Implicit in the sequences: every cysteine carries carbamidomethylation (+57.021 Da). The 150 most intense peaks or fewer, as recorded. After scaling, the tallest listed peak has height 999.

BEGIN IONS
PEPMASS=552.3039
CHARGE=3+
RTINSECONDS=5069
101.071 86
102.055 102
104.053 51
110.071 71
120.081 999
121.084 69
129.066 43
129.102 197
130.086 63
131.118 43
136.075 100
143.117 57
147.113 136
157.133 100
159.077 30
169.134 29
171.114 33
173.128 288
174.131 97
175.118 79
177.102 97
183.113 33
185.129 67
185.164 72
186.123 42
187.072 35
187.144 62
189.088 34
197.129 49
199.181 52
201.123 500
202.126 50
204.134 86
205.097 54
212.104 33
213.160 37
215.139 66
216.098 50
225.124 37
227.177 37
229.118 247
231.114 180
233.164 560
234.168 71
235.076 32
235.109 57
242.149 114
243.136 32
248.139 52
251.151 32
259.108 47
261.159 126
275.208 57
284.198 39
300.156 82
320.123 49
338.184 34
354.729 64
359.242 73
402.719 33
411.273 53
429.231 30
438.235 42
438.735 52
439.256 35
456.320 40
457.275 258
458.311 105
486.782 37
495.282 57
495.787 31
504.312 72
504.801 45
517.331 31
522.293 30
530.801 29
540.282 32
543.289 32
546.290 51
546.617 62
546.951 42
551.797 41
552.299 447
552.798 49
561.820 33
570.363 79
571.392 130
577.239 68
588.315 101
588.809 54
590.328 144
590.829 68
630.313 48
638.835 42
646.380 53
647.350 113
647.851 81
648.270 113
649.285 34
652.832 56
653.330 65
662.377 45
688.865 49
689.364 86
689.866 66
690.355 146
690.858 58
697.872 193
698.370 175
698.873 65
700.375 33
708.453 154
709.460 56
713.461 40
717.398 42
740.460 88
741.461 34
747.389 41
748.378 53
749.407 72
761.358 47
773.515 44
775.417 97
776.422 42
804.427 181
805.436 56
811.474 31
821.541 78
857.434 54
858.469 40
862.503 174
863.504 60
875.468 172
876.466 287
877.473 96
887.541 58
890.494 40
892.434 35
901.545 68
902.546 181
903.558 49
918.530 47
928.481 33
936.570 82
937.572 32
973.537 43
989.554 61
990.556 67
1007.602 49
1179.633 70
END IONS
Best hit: FITNGDADIHLVLAR
Estimated confidence: 50%
Alternatives: FITNGDADLHLVLAR 50%
Annotation under the best match: imm(H) at 110.071; imm(F) at 120.081; imm(F) iso1 at 121.084; y1 at 175.118; a2 at 233.164; a2 iso1 at 234.168; b2 at 261.159; int. VLA at 284.198; int. ADI at 300.156; y6++ at 354.729; y3 at 359.242; y7++ at 411.273; y4 at 458.311; y9++ at 504.312; parent-H2O+++ at 546.290; parent-NH3+++ at 546.617; parent-NH3+++ iso1 at 546.951; parent+++ at 552.299; y10++ at 561.820; y5 at 571.392; y11++ at 590.328; y11++ iso1 at 590.829; y12-NH3++ at 638.835; y12++ at 647.350; y12++ iso1 at 647.851; y13-H2O++ at 688.865; y13-NH3++ at 689.364; y13-NH3++ iso1 at 689.866; y13++ at 697.872; y13++ iso1 at 698.370; y13++ iso2 at 698.873; y6 at 708.453; y6 iso1 at 709.460; y7 at 821.541; y8 at 936.570; y8 iso1 at 937.572; y9-NH3 at 990.556; y9 at 1007.602; y11 at 1179.633
Further peaks fit a co-eluting peptide: QFGFDALTEELEKK, 3+, precursor 552.28. Ions: y1 at 147.113; y2 at 275.208; y5 at 646.380; y6 at 775.417; y7 at 876.466; y8 at 989.554

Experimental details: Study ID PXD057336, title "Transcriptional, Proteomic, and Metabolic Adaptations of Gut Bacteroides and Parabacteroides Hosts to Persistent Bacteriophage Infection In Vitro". enzyme=trypsin. Acquired on Orbitrap Exploris 480 with HCD.